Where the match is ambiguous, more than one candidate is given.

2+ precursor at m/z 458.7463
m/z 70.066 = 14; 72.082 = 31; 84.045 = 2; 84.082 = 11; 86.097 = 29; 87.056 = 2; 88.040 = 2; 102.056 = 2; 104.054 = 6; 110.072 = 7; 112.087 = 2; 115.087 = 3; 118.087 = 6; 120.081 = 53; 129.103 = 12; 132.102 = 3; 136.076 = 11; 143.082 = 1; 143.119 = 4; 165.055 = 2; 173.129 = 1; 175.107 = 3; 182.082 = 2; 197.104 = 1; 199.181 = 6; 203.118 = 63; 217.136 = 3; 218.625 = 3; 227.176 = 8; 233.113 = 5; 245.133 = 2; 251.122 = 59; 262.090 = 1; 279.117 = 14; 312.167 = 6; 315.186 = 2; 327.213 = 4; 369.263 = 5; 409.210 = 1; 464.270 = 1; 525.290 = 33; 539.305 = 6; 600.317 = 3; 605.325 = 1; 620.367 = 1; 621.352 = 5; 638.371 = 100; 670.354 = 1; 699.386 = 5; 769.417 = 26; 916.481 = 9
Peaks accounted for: 638.371 y_6 | 251.122 a_2 | 120.081 immonium F | 525.290 y_5 | 72.082 immonium V | 86.097 immonium L/I | 769.417 y_7 | 279.117 b_2 | 916.481 parent | 110.072 immonium H | 118.087 y_1 | 104.054 immonium M | 312.167 y_3 | 621.352 y_6-NH3 | 327.213 int. LGR | 217.136 int. ML-CO | 175.107 y_2 | 112.087 immonium R-NH3 | 245.133 int. ML | 605.325 b_5 | 464.270 int. LGRH
Peptide matches:
* FMLGRHGV [0.99]
Modified residues: none
Formula: C41H65N13O9S
Matched intensity: 69%
Cleavages seen: 6 of 7
Precursor neutral mass: 915.478 Da

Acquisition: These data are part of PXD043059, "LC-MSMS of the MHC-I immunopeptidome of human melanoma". Source organism: Homo sapiens. Recorded for this sample: extract: MHC class I immunoprecipitated peptides. Protease: none. Data acquired on orbitrap.